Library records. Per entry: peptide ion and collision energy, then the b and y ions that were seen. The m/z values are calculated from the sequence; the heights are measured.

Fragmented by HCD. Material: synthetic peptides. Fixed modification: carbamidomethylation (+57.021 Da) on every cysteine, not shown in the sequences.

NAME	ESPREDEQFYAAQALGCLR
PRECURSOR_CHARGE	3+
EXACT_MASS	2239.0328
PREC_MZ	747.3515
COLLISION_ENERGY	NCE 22
175.1190 [14] "y1"
288.2030 [12] "y2"
409.2211 [11] "y7++"
448.2337 [20] "y3"
486.2069 [8] "b8++"
505.2551 [100] "y4"
559.7411 [26] "b9++"
618.3392 [74] "y5"
641.2728 [40] "b10++"
676.7913 [54] "b11++"
689.3763 [74] "y6"
712.3099 [42] "b12++"
776.3392 [38] "b13++"
811.8577 [66] "b14++"
817.4349 [55] "y7"
868.3997 [13] "b15++"
888.4720 [59] "y8"
896.9105 [10] "b16++"
959.5091 [27] "y9"
971.4065 [13] "b8"
1033.4678 [8] "b18++"
1118.4749 [22] "b9"

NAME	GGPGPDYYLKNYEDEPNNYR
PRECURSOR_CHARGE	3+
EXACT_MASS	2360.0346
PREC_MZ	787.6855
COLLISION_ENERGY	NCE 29
115.0502 [2] "b2"
175.1190 [5] "y1"
212.1030 [15] "b3"
269.1244 [36] "b4"
332.1641 [23] "y5++"
338.1823 [5] "y2"
366.1772 [3] "b5"
452.2252 [4] "y3"
481.2041 [3] "b6"
524.7585 [4] "b10++"
566.2681 [8] "y4"
600.2518 [2] "y9++"
644.2675 [3] "b7"
663.3117 [100] "b12++"
663.3209 [100] "y5"
721.3207 [16] "y11++"
727.8329 [3] "b13++"
777.8628 [12] "y12++"
785.3464 [3] "b14++"
792.3635 [39] "y6"
859.3945 [19] "y13++"
907.3904 [53] "y7"
920.4149 [9] "b9"
940.9261 [26] "y14++"
998.4396 [8] "y15++"
1036.4330 [35] "y8"
1046.9659 [65] "y16++"
1075.4767 [49] "y17++"
1124.0031 [5] "y18++"
1162.5527 [3] "b11"
1199.4963 [18] "y9"
1313.5393 [22] "y10"
1325.6161 [2] "b12"
1441.6343 [7] "y11"
1554.7183 [4] "y12"
1698.7281 [2] "b15"

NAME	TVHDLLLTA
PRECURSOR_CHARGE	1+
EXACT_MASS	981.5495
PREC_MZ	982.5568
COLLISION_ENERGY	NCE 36
338.1823 [39] "b3"
453.2092 [100] "b4"
566.2933 [42] "b5"
679.3774 [11] "b6"

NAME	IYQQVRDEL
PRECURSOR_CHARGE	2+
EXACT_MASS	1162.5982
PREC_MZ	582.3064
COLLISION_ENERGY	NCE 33
132.1019 [5] "y1"
277.1547 [15] "b2"
376.1714 [1] "y3"
405.2133 [5] "b3"
444.2327 [2] "y7++"
452.2378 [1] "b7++"
516.7591 [1] "b8++"
525.7643 [2] "y8++"
532.2725 [22] "y4"
533.2719 [5] "b4"
631.3409 [27] "y5"
632.3402 [6] "b5"
759.3995 [59] "y6"
788.4413 [2] "b6"
887.4581 [100] "y7"
903.4683 [2] "b7"
1032.5109 [4] "b8"
1050.5215 [50] "y8"

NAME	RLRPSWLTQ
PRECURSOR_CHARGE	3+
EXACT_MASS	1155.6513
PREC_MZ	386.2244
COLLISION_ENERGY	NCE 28
147.0764 [69] "y1"
213.6504 [3] "b3++"
248.1241 [13] "y2"
270.1924 [3] "b2"
305.6928 [14] "b5++"
361.2082 [8] "y3"
398.7325 [86] "b6++"
426.2935 [4] "b3"
444.2403 [2] "y7++"
455.2745 [100] "b7++"
505.7983 [61] "b8++"
610.3784 [3] "b5"
796.4576 [7] "b6"
909.5417 [2] "b7"

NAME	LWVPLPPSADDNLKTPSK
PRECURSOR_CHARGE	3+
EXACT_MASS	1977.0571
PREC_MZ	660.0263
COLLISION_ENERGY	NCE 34
147.1128 [7] "y1"
234.1448 [4] "y2"
300.1707 [40] "b2"
331.1976 [14] "y3"
399.2391 [2] "b3"
432.2453 [6] "y4"
560.3402 [2] "y5"
588.2988 [2] "y11++"
636.8251 [13] "y12++"
685.3515 [100] "y13++"
787.4672 [2] "y7"
790.4199 [2] "y15++"
839.9542 [2] "y16++"
1017.5211 [1] "y9"
1076.5775 [2] "b10"
1088.5582 [2] "y10"
1175.5902 [2] "y11"
1272.6431 [7] "y12"
1369.6958 [6] "y13"

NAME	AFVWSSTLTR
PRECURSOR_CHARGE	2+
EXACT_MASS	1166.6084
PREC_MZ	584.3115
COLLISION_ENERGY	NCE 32
175.1190 [4] "y1"
219.1128 [63] "b2"
276.1666 [3] "y2"
318.1812 [12] "b3"
389.2507 [2] "y3"
425.7245 [2] "y7++"
475.2587 [1] "y8++"
490.2984 [5] "y4"
504.2605 [4] "b4"
577.3304 [18] "y5"
591.2925 [1] "b5"
664.3624 [73] "y6"
850.4418 [100] "y7"
949.5101 [32] "y8"
1096.5786 [1] "y9"

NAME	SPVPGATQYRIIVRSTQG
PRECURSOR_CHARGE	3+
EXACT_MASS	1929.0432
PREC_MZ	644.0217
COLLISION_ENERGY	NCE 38
185.0921 [36] "b2"
204.0979 [2] "y2"
284.1605 [6] "b3"
305.1456 [1] "y3"
548.2787 [2] "y5"
596.8435 [2] "y10++"
647.3471 [3] "y6"
660.8727 [1] "y11++"
711.3966 [3] "y12++"
746.9152 [6] "y13++"
760.4312 [4] "y7"
775.4259 [27] "y14++"
823.9523 [100] "y15++"
873.4865 [14] "y16++"
873.5153 [14] "y8"